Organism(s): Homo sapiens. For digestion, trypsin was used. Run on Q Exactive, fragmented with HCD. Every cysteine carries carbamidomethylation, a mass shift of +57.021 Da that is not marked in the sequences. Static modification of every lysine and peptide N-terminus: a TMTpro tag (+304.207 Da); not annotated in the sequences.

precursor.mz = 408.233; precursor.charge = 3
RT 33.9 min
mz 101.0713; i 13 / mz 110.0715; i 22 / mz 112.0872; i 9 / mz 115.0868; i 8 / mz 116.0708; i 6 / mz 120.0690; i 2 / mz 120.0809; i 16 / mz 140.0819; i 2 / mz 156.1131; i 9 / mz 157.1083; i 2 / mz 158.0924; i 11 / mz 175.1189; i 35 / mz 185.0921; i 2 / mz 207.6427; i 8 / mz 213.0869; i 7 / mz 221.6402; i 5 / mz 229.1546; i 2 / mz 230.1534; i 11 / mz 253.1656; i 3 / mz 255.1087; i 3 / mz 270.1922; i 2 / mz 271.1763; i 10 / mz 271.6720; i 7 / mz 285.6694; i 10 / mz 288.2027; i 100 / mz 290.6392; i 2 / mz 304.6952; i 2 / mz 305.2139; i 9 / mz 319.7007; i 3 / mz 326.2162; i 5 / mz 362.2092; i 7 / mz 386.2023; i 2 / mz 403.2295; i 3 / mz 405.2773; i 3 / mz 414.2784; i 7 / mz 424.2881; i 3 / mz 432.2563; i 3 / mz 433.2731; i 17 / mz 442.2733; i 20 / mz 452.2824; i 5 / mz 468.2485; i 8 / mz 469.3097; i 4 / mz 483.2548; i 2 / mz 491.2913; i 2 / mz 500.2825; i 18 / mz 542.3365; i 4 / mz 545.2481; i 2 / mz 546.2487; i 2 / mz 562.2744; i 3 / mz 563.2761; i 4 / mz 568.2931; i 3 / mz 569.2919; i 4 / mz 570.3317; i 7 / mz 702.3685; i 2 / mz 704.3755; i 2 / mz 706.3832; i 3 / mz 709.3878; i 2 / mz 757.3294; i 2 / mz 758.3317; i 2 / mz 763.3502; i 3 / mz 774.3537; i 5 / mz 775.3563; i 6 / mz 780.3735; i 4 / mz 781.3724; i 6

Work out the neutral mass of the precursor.
Evaluating 3 × (m/z − 1.00728) gives 1221.677 Da.

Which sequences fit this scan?
1) FRDPDLR, 99%

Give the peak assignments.
112.0872 = imm. R-NH3; 120.0809 = imm. F; 157.1083 = y1-H2O+; 158.0924 = y1-NH3+; 175.1189 = y1+; 185.0921 = int(DP-CO); 213.0869 = int(DP); 270.1922 = y2-H2O+; 271.1763 = y2-NH3+; 288.2027 = y2+; 304.6952 = b2++; 305.2139 = tag ion; 362.2092 = b3++; 403.2295 = y3+; 424.2881 = a1+; 452.2824 = b1+; 468.2485 = b5++; 483.2548 = y4-NH3+; 500.2825 = y4+; 706.3832 = b3-NH3+

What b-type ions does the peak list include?
b1, b2, b3 and b5.

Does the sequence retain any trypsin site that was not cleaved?
n = 1; after R2.